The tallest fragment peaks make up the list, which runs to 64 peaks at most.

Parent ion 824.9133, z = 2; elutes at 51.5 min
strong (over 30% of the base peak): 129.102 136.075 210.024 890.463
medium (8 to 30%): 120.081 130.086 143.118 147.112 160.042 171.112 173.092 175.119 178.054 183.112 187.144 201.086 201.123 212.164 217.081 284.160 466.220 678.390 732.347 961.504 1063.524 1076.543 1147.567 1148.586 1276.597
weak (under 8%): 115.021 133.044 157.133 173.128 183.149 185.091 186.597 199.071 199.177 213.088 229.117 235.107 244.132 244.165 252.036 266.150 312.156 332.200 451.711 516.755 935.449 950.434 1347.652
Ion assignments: 890.463 [y(7)], 136.075 [immonium Y], 1147.567 [y(10)], 961.504 [y(8)], 201.123 [b(2)], 1076.543 [y(9)], 175.119 [y(1)], 1276.597 [y(11)], 678.390 [y(5)], 284.160 [b(3)-18], 183.112 [b(2)-18], 173.128 [a(2)], 1347.652 [y(12)]
Putative peptide: VTTAEADAPDYVLQR, probability 0.99
Molecular formula: C71H113N19O26
Intensity explained: 37%
Cleavages seen: 9 of 14
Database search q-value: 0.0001
Observed mass: 1647.812 Da
Order taken from the database: V1-T2, P9-D10, Y11-Q14

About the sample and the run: The sample: organism: human gut metagenome; material: feces; clinical group: healthy; extract: protein fraction from sequential DNA/RNA/protein extraction, in-gel tryptic digest. Digest: trypsin. The peptides were measured on Q Exactive HF.